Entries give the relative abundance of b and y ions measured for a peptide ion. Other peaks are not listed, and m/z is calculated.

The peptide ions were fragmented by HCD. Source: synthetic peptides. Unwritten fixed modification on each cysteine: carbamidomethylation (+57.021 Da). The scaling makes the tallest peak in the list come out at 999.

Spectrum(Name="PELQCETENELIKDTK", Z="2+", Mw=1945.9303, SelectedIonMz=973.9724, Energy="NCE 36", mass=[147.113, 227.103, 248.160, 340.187, 363.187, 468.245, 491.282, 604.366, 628.276, 717.451, 757.319, 846.493, 960.536, 987.409, 1089.579, 1101.452, 1190.626, 1230.494, 1319.669, 1343.578, 1479.700], rel_int=[75, 999, 336, 385, 275, 158, 410, 184, 42, 100, 54, 45, 80, 51, 46, 36, 82, 47, 56, 36, 78], annotation=["y1", "b2", "y2", "b3", "y3", "b4", "y4", "y5", "b5", "y6", "b6", "y7", "y8", "b8", "y9", "b9", "y10", "b10", "y11", "b11", "y12"])

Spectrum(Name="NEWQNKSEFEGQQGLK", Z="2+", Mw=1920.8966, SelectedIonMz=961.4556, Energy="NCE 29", mass=[147.113, 244.093, 317.218, 430.172, 445.277, 630.357, 759.400, 839.913, 887.401, 906.468, 1035.510, 1122.543, 1250.638, 1364.680, 1477.634, 1492.739], rel_int=[229, 425, 233, 497, 158, 325, 182, 828, 124, 330, 233, 999, 223, 449, 143, 232], annotation=["y1", "b2", "y3", "b3", "y4", "y6", "y7", "y14++", "b7", "y8", "y9", "y10", "y11", "y12", "b12", "y13"])

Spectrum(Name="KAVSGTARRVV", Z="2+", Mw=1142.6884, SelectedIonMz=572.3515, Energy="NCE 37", mass=[200.139, 299.208, 373.256, 379.735, 386.240, 423.251, 443.261, 464.278, 472.785, 508.304, 513.812, 701.442, 758.463, 771.447, 845.495, 927.548, 944.564, 1015.601], rel_int=[398, 332, 272, 105, 154, 301, 141, 762, 437, 502, 475, 94, 163, 105, 523, 999, 308, 300], annotation=["b2", "b3", "y3", "y7++", "b4", "y8++", "b5", "b9++", "y9++", "y10++", "b10++", "y6", "y7", "b8", "y8", "b9", "y9", "y10"])

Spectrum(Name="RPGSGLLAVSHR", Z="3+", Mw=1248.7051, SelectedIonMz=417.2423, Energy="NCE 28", mass=[175.119, 200.109, 249.643, 284.664, 285.161, 312.178, 341.206, 341.703, 376.724, 398.215, 399.210, 426.259, 455.236, 498.278, 568.320, 569.315, 681.404, 682.399, 752.441, 851.510], rel_int=[94, 46, 113, 43, 129, 71, 75, 107, 117, 7, 564, 10, 247, 517, 790, 999, 357, 225, 300, 11], annotation=["y1", "y3++", "y4++", "b6++", "y5++", "y2", "b7++", "y6++", "b8++", "b4", "y3", "b9++", "b5", "y4", "b6", "y5", "b7", "y6", "b8", "b9"])

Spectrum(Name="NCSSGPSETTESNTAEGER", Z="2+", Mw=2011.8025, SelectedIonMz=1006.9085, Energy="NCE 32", mass=[175.119, 275.081, 361.183, 362.113, 490.226, 561.263, 662.310, 754.329, 776.353, 782.840, 863.385, 992.428, 1093.476, 1194.523, 1323.566, 1410.598, 1507.651, 1564.672, 1651.704, 1738.736], rel_int=[141, 922, 370, 235, 233, 235, 211, 241, 228, 56, 552, 389, 573, 999, 278, 247, 659, 558, 383, 306], annotation=["y1", "b2", "y3", "b3", "y4", "y5", "y6", "y14++", "y7", "y15++", "y8", "y9", "y10", "y11", "y12", "y13", "y14", "y15", "y16", "y17"])

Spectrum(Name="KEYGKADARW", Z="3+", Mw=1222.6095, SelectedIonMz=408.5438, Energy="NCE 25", mass=[205.097, 258.145, 274.135, 303.666, 309.653, 339.184, 361.198, 373.701, 396.698, 402.212, 421.208, 432.235, 478.230, 483.743, 510.267, 547.262, 548.265, 606.325, 618.299, 746.394, 792.389, 803.416], rel_int=[27, 31, 7, 34, 75, 61, 18, 85, 69, 177, 32, 542, 115, 683, 26, 548, 999, 98, 524, 27, 12, 100], annotation=["y1", "b2", "y4++", "b5++", "y5++", "b6++", "y2", "y6++", "b7++", "y7++", "b3", "y3", "b4", "y8++", "b9++", "y4", "y9++", "b5", "y5", "y6", "b7", "y7"])

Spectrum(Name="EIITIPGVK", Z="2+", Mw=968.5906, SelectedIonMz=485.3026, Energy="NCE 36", mass=[147.113, 200.631, 243.134, 246.181, 257.173, 303.203, 356.218, 364.239, 400.255, 457.266, 513.340, 614.387, 727.471, 840.555], rel_int=[40, 3, 69, 45, 1, 59, 3, 3, 999, 2, 110, 180, 106, 2], annotation=["y1", "y4++", "b2", "y2", "y5++", "y3", "b3", "y7++", "y4", "b4", "y5", "y6", "y7", "y8"])

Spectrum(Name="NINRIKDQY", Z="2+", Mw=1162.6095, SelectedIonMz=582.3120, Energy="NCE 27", mass=[182.081, 228.134, 310.140, 342.177, 370.232, 425.167, 427.746, 468.749, 491.775, 498.278, 525.291, 553.262, 611.362, 666.346, 739.457, 822.447, 854.484, 936.490, 982.543, 1049.574], rel_int=[122, 379, 336, 32, 17, 195, 372, 155, 999, 370, 268, 331, 567, 107, 977, 82, 731, 710, 54, 27], annotation=["y1", "b2", "y2", "b3", "b6++", "y3", "b7++", "y7++", "b8++", "b4", "y8++", "y4", "b5", "y5", "b6", "y6", "b7", "y7", "b8", "y8"])

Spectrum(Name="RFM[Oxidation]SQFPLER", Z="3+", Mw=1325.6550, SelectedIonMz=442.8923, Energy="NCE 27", mass=[175.119, 226.110, 257.653, 304.162, 331.187, 333.655, 407.189, 417.246, 451.212, 514.298, 538.244, 661.367, 666.303, 789.425, 813.371, 876.457], rel_int=[63, 73, 264, 36, 24, 37, 31, 114, 177, 999, 90, 216, 443, 3, 83, 3], annotation=["y1", "b3++", "y4++", "y2", "y5++", "b5++", "b6++", "y3", "b3", "y4", "b4", "y5", "b5", "y6", "b6", "y7"])